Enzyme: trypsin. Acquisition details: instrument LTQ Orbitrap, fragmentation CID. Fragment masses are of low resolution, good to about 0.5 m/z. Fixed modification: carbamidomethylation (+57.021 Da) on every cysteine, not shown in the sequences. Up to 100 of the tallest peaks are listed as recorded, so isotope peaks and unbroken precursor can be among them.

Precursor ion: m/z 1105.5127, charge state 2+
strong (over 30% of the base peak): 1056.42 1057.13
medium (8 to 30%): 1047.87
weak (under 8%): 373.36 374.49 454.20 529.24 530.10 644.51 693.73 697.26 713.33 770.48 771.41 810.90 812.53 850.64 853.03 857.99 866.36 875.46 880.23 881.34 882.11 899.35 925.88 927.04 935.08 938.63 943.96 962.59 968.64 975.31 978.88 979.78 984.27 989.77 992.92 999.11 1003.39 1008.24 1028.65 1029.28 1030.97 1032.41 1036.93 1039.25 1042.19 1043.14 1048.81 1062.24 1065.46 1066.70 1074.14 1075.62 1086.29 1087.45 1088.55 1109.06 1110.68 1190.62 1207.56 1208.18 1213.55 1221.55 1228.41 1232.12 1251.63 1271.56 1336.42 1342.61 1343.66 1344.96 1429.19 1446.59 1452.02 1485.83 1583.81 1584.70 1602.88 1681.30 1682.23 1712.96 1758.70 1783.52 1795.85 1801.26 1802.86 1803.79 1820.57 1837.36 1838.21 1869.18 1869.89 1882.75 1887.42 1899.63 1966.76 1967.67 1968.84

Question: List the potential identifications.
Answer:
1. GPRPPNQQQPIEGS(ph)DGVEPK: high

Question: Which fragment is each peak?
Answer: 529.24: y5 | 530.10: y5 isotope | 935.08: b18-H3PO4++ | 975.31: a9 | 979.78: y18-H3PO4++ | 1003.39: b9 | 1028.65: y18++ | 1056.42: parent-H3PO4++ | 1207.56: y11 | 1213.55: b11 | 1342.61: b12 | 1343.66: b12 isotope | 1583.81: b15-H3PO4 | 1584.70: b15-H3PO4 isotope

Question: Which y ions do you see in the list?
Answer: y5, y11 and y18.

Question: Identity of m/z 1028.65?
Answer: The peak at m/z 1028.65 is assigned to y18++, which represents the last 18 residues (RPPNQQQPIEGSDGVEPK), charge 2+.

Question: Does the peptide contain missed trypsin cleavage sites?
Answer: No missed cleavages.